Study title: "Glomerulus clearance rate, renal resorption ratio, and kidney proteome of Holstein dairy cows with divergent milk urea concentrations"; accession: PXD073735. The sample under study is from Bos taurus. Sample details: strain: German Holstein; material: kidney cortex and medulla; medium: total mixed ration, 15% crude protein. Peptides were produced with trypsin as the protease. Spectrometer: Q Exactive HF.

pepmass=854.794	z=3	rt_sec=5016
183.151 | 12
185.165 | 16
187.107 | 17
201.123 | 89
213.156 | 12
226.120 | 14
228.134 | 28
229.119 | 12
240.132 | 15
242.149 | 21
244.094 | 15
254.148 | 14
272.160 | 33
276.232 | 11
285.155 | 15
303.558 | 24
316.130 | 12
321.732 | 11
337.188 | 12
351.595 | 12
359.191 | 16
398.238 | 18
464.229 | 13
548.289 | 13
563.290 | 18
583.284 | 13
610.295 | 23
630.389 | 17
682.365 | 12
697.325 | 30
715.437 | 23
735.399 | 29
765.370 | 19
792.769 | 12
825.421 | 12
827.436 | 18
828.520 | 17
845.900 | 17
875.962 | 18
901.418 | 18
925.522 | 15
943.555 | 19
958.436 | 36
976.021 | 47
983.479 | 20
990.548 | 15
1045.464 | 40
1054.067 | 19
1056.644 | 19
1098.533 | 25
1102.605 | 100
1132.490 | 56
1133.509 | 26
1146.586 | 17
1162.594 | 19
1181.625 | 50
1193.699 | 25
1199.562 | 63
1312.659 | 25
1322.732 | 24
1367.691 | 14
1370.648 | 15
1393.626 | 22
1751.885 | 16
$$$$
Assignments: 715.437 y7; 828.520 y8 +I; 943.555 y9 +D; 1056.644 y10 +I; 1193.699 y11 +H; 1322.732 y12 +E; 875.962 y16(2+); 925.522 y17(2+) +V; 976.021 y18(2+) +T; 1054.067 y20(2+) +GV; 1102.605 y21(2+) +P; 1181.625 y23(2+) +AS; 201.123 b2 +TV; 272.160 b3 +A; 359.191 b4 +S; 254.148 b3-H2O; 228.134 int. IGG
Proposed peptide: TVASPGVTVEEAVEHIDIGGVTLLR
Estimated confidence: confident
Alternative assignments: none
PTMs: none | Explained intensity: 38% | From protein: Bifunctional purine biosynthesis protein ATIC (ATIC, Q0VCK0) | Species: Bos taurus | Measured neutral mass: 2561.360 Da | Order not fixed by the main ion series: T1-V2, G6-V7, E10-V13, G19-R25
Further peaks fit a co-eluting peptide: IGVQLTDSAYVVASMR (2+, m/z 855.44): 398.238 b4; 464.229 y4; 825.421 y7; 1199.562 y11; 1312.659 y12